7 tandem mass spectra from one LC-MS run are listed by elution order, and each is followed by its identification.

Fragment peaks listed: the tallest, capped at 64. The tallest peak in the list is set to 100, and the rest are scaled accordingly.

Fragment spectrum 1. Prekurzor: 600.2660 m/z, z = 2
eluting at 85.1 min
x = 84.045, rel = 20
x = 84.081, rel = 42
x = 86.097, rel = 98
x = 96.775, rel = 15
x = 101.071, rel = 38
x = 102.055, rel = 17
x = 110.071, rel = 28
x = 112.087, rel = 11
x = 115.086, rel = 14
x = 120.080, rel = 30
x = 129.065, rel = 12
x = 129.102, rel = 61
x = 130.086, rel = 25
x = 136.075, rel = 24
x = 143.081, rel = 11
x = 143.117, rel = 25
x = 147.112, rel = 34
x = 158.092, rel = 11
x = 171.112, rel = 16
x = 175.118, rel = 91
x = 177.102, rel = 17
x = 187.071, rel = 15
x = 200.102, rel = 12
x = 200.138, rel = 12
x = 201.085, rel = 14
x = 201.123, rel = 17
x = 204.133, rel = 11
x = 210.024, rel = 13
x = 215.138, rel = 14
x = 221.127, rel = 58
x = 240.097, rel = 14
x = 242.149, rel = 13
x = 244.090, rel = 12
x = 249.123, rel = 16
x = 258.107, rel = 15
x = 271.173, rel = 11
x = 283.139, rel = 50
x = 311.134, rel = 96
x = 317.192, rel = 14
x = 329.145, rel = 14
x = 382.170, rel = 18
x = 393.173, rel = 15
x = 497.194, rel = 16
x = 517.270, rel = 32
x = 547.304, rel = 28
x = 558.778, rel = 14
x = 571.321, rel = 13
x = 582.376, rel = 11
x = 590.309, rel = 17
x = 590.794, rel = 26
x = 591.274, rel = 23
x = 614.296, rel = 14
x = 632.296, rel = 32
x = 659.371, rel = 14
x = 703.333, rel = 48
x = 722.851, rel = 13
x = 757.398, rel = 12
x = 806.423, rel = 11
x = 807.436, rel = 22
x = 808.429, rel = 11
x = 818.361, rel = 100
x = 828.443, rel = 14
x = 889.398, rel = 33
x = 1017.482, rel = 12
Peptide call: (pyro)-QGAAADADAEAAR
Confidence in the match: high
Mods: cyclisation to pyroglutamate on the N-terminus; Elemental formula: C47H74N16O21; Precursor mass error: -3.3 ppm; Matched intensity: 42%; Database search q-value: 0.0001; Measured neutral mass: 1198.517 Da
Fragment matches:
84.045,a1
101.071,immonium Q
102.055,immonium E
112.087,immonium R-NH3
158.092,y1-NH3
175.118,y1
200.102,int. GAA
240.097,b3
258.107,int. AAD
283.139,a4
311.134,b4
317.192,y3
329.145,int. AAAD
382.170,b5
497.194,b6
517.270,y5
632.296,y6
703.333,y7
818.361,y8
889.398,y9

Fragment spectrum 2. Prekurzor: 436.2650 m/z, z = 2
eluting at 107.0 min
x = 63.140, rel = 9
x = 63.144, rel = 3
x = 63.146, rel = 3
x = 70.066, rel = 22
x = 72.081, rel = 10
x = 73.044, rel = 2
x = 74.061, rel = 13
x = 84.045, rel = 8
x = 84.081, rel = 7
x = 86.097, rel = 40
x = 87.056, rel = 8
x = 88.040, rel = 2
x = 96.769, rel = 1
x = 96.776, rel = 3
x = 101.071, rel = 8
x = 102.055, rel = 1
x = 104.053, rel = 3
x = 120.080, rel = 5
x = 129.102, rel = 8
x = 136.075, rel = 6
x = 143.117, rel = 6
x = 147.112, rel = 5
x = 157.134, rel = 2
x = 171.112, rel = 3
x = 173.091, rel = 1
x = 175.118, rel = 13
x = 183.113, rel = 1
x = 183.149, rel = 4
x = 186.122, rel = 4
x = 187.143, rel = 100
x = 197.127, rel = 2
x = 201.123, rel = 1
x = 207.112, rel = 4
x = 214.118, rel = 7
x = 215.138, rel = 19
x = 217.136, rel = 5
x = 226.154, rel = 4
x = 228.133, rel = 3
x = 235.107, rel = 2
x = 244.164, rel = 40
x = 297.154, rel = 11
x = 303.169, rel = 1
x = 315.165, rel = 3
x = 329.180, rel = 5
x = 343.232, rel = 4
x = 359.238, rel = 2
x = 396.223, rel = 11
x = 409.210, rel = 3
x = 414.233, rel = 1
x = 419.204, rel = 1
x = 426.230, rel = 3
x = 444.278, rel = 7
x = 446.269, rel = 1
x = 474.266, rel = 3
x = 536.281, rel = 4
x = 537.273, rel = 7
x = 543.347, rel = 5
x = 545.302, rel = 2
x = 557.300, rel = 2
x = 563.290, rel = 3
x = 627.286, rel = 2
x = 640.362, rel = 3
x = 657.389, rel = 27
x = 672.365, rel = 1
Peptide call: TLNVTVPK
Confidence in the match: high
Mods: none; Elemental formula: C39H70N10O12; Precursor mass error: -2.3 ppm; Matched intensity: 72%; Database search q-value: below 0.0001; Measured neutral mass: 870.515 Da
Fragment matches:
70.066,immonium P
72.081,immonium V
74.061,a1
84.081,immonium K-NH3
86.097,immonium L/I
87.056,immonium N
129.102,y1-H2O
147.112,y1
183.113,int. VT-H2O
186.122,int. NV-CO
187.143,a2
197.127,b2-H2O
201.123,int. VT
214.118,int. NV
215.138,b2
226.154,y2-H2O
228.133,int. LN
244.164,y2
297.154,int. NVT-H2O
315.165,int. NVT
329.180,b3
343.232,y3
414.233,int. NVTV
444.278,y4
543.347,y5
640.362,y6-NH3
657.389,y6

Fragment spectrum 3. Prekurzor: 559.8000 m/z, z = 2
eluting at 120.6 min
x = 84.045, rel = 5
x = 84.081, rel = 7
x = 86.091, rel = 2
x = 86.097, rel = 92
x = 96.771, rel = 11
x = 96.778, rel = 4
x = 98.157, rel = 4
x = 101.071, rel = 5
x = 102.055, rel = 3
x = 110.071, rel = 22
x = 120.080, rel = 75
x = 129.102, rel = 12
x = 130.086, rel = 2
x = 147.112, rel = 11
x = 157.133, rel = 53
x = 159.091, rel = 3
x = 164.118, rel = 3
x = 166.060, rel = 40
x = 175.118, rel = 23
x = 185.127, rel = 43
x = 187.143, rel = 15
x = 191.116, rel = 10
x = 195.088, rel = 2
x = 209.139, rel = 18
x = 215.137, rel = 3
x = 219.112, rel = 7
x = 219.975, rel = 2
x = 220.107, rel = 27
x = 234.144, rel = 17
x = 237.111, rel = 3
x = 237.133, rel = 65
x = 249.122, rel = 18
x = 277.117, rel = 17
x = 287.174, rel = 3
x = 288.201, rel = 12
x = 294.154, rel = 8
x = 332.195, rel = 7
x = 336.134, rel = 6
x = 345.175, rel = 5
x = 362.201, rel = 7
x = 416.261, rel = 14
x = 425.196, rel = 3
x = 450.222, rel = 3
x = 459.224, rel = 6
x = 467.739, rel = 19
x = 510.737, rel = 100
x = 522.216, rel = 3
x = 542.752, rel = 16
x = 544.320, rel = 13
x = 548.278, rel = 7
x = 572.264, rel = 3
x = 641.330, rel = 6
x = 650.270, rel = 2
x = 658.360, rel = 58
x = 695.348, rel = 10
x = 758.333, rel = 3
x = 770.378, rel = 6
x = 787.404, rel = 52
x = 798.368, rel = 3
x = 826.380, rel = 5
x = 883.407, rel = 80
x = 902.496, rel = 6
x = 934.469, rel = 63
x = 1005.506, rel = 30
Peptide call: LAFENQQLR
Confidence in the match: high
Mods: none; Elemental formula: C49H79N15O15; Precursor mass error: -2.3 ppm; Matched intensity: 54%; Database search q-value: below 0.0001; Measured neutral mass: 1117.585 Da
Fragment matches:
84.045,immonium E-H2O
86.097,immonium L/I
101.071,immonium Q
102.055,immonium E
120.080,immonium F
157.133,a2
175.118,y1
185.127,b2
191.116,int. AF-CO
219.112,int. AF
249.122,int. FE-CO
277.117,int. FE
288.201,y2
332.195,b3
416.261,y3
459.224,y7-NH3^2+
467.739,y7^2+
544.320,y4
641.330,y5-NH3
658.360,y5
770.378,y6-NH3
787.404,y6
934.469,y7
1005.506,y8
Looks chimeric with: VHGMFWQSK (2+), giving y1 147.112, y2 234.144, b2 237.133, b3 294.154, y3 362.201, b4 425.196, y4 548.278, b5 572.264, y5 695.348, y7 883.407

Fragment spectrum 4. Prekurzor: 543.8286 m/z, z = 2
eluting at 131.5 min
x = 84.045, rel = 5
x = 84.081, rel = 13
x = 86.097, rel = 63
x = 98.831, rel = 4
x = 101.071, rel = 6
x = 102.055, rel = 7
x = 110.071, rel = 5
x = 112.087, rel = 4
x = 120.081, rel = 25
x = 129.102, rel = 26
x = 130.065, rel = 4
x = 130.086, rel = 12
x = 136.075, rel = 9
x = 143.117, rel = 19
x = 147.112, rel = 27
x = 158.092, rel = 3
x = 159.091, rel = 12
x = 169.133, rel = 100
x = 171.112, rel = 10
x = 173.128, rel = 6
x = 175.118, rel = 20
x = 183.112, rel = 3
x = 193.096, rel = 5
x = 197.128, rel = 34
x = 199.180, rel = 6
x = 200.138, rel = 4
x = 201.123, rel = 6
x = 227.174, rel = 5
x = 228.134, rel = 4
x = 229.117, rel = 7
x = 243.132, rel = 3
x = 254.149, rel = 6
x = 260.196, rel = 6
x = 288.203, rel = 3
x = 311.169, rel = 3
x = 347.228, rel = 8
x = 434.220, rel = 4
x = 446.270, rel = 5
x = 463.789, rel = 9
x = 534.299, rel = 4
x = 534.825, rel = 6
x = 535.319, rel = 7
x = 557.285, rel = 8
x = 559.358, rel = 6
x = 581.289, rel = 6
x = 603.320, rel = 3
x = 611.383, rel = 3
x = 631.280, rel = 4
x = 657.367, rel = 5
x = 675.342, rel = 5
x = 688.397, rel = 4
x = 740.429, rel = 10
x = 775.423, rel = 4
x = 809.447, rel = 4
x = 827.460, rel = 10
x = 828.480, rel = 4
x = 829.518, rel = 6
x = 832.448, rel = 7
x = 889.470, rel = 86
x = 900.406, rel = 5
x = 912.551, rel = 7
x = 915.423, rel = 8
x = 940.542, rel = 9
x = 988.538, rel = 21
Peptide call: RLEVLESLK
Confidence in the match: fairly high
Mods: none; Elemental formula: C48H87N13O15; Precursor mass error: -1.7 ppm; Matched intensity: 31%; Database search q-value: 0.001; Measured neutral mass: 1085.643 Da
Fragment matches:
84.045,immonium E-H2O
84.081,immonium K-NH3
86.097,immonium L/I
102.055,immonium E
112.087,immonium R-NH3
129.102,y1-H2O
130.086,y1-NH3
147.112,y1
260.196,y2
347.228,y3
534.825,precursor-H2O^2+
535.319,precursor-NH3^2+
611.383,b5
740.429,b6
809.447,b7-H2O
827.460,b7
912.551,a8
940.542,b8

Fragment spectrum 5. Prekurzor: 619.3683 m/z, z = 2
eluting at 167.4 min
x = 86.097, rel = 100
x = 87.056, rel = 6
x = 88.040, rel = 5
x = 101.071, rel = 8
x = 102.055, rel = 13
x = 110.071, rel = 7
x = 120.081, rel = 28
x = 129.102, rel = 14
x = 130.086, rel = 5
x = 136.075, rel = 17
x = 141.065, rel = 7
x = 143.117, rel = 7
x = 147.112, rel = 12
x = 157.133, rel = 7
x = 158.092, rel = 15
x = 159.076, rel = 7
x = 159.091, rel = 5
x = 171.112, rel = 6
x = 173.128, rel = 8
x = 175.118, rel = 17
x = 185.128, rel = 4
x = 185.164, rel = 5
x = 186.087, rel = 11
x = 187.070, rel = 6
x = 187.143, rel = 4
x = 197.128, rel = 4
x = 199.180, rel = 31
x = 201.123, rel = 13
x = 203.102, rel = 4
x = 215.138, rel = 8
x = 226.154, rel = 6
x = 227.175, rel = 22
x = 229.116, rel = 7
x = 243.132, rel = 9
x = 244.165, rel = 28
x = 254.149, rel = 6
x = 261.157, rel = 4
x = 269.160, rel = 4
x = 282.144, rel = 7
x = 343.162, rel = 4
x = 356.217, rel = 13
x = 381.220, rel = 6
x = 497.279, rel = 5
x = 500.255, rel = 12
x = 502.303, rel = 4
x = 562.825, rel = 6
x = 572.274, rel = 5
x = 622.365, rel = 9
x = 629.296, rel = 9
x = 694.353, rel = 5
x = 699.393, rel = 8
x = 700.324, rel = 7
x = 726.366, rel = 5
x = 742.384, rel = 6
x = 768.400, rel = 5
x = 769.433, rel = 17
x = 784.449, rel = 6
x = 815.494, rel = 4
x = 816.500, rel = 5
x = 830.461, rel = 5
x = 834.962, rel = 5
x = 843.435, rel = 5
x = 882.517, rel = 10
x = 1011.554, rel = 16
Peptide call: ILELFLQHPK
Confidence in the match: high
Mods: none; Elemental formula: C60H96N14O14; Precursor mass error: -0.8 ppm; Matched intensity: 58%; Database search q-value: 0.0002; Measured neutral mass: 1236.722 Da
Fragment matches:
86.097,immonium L/I
101.071,immonium Q
102.055,immonium E
110.071,immonium H
120.081,immonium F
129.102,y1-H2O
130.086,y1-NH3
147.112,y1
199.180,a2
215.138,int. LE-CO
226.154,y2-H2O
227.175,b2
243.132,int. LE
244.165,y2
261.157,int. LF
356.217,b3
381.220,y3
497.279,y8-H2O^2+
502.303,int. LFLQ
562.825,y9^2+
622.365,y5
769.433,y6
882.517,y7
1011.554,y8

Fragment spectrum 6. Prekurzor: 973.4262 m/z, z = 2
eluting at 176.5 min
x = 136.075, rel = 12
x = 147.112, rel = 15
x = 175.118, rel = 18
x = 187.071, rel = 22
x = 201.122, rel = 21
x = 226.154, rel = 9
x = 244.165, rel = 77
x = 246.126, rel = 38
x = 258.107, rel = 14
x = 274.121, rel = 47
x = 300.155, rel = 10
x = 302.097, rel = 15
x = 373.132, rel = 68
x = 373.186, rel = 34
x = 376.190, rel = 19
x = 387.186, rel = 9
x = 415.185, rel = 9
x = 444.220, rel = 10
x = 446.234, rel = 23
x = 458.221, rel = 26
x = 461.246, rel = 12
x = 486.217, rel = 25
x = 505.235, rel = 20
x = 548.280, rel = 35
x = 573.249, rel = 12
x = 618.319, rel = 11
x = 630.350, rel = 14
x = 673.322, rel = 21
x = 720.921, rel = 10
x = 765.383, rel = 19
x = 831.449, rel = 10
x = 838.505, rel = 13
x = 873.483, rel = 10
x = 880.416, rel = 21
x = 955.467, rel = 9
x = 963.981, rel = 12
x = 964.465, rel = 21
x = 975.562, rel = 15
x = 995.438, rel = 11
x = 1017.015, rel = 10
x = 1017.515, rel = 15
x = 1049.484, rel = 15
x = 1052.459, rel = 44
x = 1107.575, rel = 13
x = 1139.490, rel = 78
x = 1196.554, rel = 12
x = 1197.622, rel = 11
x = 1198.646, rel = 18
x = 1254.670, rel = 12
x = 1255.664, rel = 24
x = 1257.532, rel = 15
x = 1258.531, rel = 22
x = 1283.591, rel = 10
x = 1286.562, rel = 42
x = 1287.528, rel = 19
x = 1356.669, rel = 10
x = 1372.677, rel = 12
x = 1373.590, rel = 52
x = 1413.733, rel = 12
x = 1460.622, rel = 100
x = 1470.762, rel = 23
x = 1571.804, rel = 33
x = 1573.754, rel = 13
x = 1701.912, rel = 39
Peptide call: ADADISSFSGDDFLENSR
Confidence in the match: high
Mods: none; Elemental formula: C81H120N22O34; Precursor mass error: +2.1 ppm; Matched intensity: 44%; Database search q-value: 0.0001; Measured neutral mass: 1944.838 Da
Fragment matches:
175.118,y1
187.071,b2
258.107,b3
300.155,int. ADI
302.097,int. DAD
373.132,b4
376.190,y3
387.186,int. ADIS
458.221,a5
486.217,b5
505.235,y4
573.249,b6
618.319,y5
765.383,y6
880.416,y7
995.438,y8
1052.459,y9
1139.490,y10
1286.562,y11
1373.590,y12
1460.622,y13

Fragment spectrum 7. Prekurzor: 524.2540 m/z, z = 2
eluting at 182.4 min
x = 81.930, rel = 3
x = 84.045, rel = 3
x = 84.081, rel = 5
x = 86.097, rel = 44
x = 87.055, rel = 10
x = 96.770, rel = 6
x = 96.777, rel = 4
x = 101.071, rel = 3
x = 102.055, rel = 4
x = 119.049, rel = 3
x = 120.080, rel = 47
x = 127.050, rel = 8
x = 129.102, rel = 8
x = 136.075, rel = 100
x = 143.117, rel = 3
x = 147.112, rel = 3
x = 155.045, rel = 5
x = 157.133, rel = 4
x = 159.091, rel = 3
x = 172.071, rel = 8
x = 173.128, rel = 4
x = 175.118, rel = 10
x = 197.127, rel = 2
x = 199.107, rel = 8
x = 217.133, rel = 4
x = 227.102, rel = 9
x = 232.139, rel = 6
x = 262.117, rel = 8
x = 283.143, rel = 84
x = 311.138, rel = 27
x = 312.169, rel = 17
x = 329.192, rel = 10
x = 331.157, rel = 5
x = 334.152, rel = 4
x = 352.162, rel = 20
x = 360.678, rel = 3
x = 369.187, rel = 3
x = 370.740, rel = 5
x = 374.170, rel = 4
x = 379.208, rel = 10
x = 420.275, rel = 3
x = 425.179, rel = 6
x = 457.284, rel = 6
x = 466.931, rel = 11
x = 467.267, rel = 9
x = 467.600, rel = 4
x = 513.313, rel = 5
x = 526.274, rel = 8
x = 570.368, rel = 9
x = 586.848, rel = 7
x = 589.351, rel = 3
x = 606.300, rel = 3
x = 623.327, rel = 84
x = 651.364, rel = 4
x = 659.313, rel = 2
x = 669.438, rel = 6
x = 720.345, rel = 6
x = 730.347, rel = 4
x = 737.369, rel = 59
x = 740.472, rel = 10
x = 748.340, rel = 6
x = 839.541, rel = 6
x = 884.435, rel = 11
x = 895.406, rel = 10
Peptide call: YFNPFFGR
Confidence in the match: high
Mods: none; Elemental formula: C53H66N12O11; Precursor mass error: -3.8 ppm; Matched intensity: 66%; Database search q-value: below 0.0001; Measured neutral mass: 1046.493 Da
Fragment matches:
87.055,immonium N
120.080,immonium F
136.075,immonium Y
175.118,y1
232.139,y2
262.117,int. FN
283.143,a2
311.138,b2
312.169,y5^2+
352.162,int. FFG
360.678,y6-NH3^2+
369.187,y6^2+
379.208,y3
425.179,b3
526.274,y4
606.300,y5-NH3
623.327,y5
720.345,y6-NH3
737.369,y6
884.435,y7
Looks chimeric with: GNPEFWVAVIKPGR (3+), giving b2 172.071, y3 329.192, y4 457.284, y5 570.368, y6 669.438, y7 740.472, y8 839.541

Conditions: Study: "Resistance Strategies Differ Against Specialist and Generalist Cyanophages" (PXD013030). Sample details: organism: Synechococcus; treatment: cyanophage infection. Proteins were proteolysed with trypsin. Instrument = Q Exactive; fragmentation = HCD.